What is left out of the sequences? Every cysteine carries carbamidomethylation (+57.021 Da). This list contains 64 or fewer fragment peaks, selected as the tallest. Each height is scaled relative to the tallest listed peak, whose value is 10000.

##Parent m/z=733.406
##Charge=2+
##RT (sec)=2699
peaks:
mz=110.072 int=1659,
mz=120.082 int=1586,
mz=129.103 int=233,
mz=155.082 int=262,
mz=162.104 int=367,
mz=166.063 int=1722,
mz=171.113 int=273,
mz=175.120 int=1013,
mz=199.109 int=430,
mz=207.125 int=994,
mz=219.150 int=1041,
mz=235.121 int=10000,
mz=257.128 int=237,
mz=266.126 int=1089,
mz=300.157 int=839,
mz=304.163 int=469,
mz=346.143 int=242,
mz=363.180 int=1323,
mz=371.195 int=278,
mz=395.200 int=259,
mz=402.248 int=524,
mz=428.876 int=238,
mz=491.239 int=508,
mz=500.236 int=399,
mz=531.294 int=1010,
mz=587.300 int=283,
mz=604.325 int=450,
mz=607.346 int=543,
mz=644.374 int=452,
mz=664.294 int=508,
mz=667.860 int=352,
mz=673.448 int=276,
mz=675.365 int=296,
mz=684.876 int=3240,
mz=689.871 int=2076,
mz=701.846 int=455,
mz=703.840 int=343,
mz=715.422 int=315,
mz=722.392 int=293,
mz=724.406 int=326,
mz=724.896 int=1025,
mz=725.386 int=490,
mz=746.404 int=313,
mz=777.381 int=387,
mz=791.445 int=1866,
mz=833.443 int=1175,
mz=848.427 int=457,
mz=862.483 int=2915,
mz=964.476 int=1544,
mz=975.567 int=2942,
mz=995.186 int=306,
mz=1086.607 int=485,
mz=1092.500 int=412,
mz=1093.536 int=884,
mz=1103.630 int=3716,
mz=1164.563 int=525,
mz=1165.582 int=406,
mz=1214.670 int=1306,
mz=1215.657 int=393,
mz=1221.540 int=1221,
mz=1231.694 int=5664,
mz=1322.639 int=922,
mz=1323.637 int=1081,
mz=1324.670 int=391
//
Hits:
- PHQQLAFLEINR [near certain, 99%]
Mods: none
Chemical formula: C66H104N20O18
Calculated mass: 1464.7837 Da
Matched intensity: 67%
Backbone bonds with an ion: 10 of 11
Organism: Homo sapiens
Measured neutral mass: 1464.797 Da
Order taken from the database: I10-N11
Ion assignments: {"110.07": "H immonium", "120.08": "F immonium", "175.12": "y1", "207.13": "a2", "235.12": "b2", "257.13": "internal QQ", "266.13": "internal HQ", "363.18": "b3", "402.25": "y3", "491.24": "b4", "531.29": "y4", "587.30": "b5-NH3", "604.33": "b5", "607.35": "y10-H2O²⁺", "644.37": "y5", "675.37": "b6", "684.88": "y11²⁺", "724.41": "parent-H2O²⁺", "724.90": "parent-NH3²⁺", "791.45": "y6", "862.48": "y7", "975.57": "y8", "1086.61": "y9-NH3", "1103.63": "y9", "1214.67": "y10-NH3", "1231.69": "y10"}

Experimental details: In terms of species, the sample is from Homo sapiens. Which fragmentation method? HCD.